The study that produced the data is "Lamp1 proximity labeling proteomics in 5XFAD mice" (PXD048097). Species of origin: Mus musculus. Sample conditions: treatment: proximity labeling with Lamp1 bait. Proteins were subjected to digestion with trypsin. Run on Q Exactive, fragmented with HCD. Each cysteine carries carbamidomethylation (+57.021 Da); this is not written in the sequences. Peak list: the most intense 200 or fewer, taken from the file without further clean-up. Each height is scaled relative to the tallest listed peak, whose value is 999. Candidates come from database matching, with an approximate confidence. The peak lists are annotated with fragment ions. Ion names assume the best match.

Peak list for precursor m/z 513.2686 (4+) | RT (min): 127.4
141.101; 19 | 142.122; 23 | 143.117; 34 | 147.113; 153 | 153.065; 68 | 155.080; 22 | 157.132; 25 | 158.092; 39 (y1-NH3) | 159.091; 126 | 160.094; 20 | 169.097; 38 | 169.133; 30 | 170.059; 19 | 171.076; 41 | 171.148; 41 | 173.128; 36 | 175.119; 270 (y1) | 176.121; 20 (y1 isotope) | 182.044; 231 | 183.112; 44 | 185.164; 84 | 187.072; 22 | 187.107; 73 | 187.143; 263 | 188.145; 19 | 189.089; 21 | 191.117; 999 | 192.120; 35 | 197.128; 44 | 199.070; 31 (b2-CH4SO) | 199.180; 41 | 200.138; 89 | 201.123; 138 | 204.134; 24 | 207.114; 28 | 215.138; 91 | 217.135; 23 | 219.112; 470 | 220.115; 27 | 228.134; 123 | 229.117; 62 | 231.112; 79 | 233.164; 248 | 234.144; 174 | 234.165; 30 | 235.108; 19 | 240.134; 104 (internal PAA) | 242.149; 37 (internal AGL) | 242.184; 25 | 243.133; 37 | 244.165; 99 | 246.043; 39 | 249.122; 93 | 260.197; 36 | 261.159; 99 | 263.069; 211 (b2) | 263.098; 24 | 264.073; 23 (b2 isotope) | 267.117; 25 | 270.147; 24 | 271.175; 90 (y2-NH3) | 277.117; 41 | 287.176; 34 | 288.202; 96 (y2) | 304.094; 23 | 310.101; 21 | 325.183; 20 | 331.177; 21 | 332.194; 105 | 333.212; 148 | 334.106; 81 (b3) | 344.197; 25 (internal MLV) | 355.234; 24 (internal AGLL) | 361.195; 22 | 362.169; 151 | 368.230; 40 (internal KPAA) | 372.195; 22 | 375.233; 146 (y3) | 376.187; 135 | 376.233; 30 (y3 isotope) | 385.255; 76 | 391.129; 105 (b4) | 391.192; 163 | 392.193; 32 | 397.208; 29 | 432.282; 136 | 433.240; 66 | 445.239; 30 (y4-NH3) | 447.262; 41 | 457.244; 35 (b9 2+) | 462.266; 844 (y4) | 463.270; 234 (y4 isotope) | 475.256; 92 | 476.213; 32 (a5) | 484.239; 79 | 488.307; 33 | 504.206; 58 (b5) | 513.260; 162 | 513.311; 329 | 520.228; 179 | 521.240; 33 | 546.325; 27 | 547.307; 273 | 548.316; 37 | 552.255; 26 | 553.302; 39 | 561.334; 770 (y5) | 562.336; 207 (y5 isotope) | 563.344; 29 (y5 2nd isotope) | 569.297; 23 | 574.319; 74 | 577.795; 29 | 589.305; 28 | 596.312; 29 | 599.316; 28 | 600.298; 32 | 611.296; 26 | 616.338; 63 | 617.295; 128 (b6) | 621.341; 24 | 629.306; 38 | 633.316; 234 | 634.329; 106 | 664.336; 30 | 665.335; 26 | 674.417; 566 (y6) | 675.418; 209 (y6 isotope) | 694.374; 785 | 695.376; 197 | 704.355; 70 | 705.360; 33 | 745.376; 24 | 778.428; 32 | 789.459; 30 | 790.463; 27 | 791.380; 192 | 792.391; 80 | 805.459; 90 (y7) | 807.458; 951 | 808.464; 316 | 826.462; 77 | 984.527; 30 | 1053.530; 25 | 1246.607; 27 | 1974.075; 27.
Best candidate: DM[Oxidation]AGLLKPAACTMLVSSLR (very strong)
Modified residues: oxidation on M2
Molecular formula: C86H152N24O27S3
Monoisotopic mass: 2049.0421 Da
Intensity explained: 29%
Bond coverage: 13 of 18
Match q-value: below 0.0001
Residues the ladder does not order: D1-M2, K7-A9, A10-T12